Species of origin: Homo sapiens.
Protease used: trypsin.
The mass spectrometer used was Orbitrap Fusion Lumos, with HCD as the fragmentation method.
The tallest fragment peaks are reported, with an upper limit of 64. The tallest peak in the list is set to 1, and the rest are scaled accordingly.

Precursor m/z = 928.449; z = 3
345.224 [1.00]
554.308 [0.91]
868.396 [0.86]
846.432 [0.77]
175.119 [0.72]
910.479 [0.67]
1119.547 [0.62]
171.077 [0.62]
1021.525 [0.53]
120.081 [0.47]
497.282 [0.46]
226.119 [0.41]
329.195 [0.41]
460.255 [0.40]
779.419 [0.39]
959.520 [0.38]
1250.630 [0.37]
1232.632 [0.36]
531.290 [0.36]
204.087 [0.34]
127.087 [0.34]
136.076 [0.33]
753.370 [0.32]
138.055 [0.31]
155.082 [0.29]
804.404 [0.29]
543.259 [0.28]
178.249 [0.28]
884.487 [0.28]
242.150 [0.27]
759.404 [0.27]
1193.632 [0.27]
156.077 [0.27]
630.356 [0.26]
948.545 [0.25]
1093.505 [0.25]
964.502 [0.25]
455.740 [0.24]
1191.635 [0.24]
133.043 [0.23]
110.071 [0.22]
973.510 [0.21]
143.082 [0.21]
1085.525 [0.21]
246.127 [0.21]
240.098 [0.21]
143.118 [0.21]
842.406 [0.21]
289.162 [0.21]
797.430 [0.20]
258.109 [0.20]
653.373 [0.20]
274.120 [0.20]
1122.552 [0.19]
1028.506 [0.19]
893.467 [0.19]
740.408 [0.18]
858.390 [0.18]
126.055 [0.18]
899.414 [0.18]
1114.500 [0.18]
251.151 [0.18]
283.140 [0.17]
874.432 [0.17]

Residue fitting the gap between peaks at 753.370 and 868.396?
The gap comes to 115.026. The residue that fits is aspartate (D), residue mass 115.027.

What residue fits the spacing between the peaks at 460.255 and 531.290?
They sit 71.035 apart, and that matches alanine (A) (residue mass 71.037).

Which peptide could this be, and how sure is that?
HLGM[Oxidation]VAQDPQGC[Carbamidomethyl]LQLC[Carbamidomethyl]LSEVAN[Deamidated]GLR
Posterior probability: 98%

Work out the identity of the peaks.
immonium H: 110.07
immonium C(cam): 133.04
y1: 175.12
b2: 251.15
int. PQG: 283.14
y3: 345.22
y4: 460.26
y5: 531.29
y6: 630.36
b7: 753.37
y7: 759.40
b8-64: 804.40
y8: 846.43
b8: 868.40
y9: 959.52
b10: 1093.51
y10: 1119.55
y11: 1232.63

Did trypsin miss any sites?
None.